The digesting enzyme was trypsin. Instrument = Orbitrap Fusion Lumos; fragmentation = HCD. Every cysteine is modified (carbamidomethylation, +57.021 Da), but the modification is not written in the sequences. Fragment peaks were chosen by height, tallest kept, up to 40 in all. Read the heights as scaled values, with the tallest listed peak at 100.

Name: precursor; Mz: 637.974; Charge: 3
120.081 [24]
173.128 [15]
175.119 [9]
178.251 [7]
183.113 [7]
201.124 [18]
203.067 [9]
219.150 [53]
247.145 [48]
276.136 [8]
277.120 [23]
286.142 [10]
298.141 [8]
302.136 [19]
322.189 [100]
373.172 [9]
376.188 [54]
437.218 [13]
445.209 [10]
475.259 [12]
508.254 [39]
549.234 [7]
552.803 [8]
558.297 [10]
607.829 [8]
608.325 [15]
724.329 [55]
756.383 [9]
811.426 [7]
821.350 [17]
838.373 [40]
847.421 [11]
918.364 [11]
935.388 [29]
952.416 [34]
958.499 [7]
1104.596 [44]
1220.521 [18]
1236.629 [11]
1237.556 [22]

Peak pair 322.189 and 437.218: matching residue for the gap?
The gap is 115.029, which matches aspartate (D), residue mass 115.027.

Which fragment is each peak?
175.119 (y1), 322.189 (y2), 437.218 (y3), 508.254 (y4), 724.329 (y6), 838.373 (y7), 952.416 (y8), 1237.556 (y11), 247.145 (b2), 376.188 (b3), 475.259 (b4), 847.421 (b8), 821.350 (y7-NH3), 935.388 (y8-NH3), 1220.521 (y11-NH3), 219.150 (a2), 173.128 (internal SL-CO), 183.113 (internal SL-H2O), 201.124 (internal SL), 277.120 (internal FE), 286.142 (internal LGD), 373.172 (internal SLGD), 120.081 (imm F)

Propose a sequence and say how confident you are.
1) VFEVSLGDLNNSEADFR (confidence 0.99)